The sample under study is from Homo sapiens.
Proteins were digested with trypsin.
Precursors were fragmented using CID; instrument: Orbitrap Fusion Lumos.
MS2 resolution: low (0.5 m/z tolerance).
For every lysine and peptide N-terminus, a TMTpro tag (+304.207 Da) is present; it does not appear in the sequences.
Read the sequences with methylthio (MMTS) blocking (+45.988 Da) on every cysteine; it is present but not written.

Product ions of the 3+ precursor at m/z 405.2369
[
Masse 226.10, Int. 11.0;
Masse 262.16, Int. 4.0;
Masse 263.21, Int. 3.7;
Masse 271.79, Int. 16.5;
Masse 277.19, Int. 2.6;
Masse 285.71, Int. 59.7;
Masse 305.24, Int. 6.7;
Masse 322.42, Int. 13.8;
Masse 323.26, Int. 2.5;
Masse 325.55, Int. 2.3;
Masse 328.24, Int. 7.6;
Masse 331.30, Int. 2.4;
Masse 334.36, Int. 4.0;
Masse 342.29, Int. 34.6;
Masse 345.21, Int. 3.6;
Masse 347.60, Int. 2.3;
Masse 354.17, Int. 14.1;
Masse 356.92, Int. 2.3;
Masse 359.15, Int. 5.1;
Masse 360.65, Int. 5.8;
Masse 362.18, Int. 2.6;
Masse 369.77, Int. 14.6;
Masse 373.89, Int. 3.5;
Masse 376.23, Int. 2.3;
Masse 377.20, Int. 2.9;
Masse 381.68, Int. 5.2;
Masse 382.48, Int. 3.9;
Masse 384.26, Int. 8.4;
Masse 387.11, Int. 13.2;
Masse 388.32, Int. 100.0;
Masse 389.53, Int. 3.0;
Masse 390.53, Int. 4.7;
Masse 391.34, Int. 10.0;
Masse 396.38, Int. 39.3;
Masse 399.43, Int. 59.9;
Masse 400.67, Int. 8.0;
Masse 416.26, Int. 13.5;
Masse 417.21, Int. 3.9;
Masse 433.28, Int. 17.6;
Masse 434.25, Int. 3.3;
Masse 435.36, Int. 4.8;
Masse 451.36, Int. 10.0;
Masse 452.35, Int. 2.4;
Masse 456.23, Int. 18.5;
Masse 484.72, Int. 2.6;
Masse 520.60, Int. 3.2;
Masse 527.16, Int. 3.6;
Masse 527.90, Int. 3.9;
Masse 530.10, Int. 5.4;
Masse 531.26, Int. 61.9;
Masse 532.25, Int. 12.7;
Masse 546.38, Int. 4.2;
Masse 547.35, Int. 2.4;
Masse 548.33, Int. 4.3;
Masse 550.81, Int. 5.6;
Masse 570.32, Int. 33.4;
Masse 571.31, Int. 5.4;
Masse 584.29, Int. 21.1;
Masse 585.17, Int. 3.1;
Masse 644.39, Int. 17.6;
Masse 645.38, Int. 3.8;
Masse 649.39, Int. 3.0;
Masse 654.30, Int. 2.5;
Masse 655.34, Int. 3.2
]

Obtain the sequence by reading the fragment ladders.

Precursor at m/z 405.2369 and 3+, hence neutral mass 1212.689 Da.

The y ions, taken from the C-terminus, build up from water plus a proton (19.018):
y? 345.21: +326.19 = a gap consistent with Y + Y
y? 416.26: +71.05 = A
y? 531.26: +115.00 = D
y? 644.39: +113.13 = L/I
From the last y ion to the intact peptide (MH+): 569.31 = perhaps H + Q, after taking off the terminal +304.21 (order unknown)

Stepping through the b ions from the N-terminus, beginning from a proton (1.007):
b1 433.28: +432.27 = Q with the terminal +304.21
b2 570.32: +137.04 = H

Partial sequence: QHLDA<326.19>. L = Leu or Ile.

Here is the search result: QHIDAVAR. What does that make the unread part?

VAR accounts for the 326.19 gap (calc. 326.207).
Peptide mass: 1212.690 Da (calculated).

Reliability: 99%
Peak labels: 285.71 b2²⁺, 342.29 b3²⁺, 345.21 y3, 399.43 precursor-H2O³⁺, 416.26 y4, 417.21 y4+i, 433.28 b1, 434.25 b1+i, 531.26 y5, 532.25 y5+i, 570.32 b2, 571.31 b2+i, 644.39 y6, 645.38 y6+i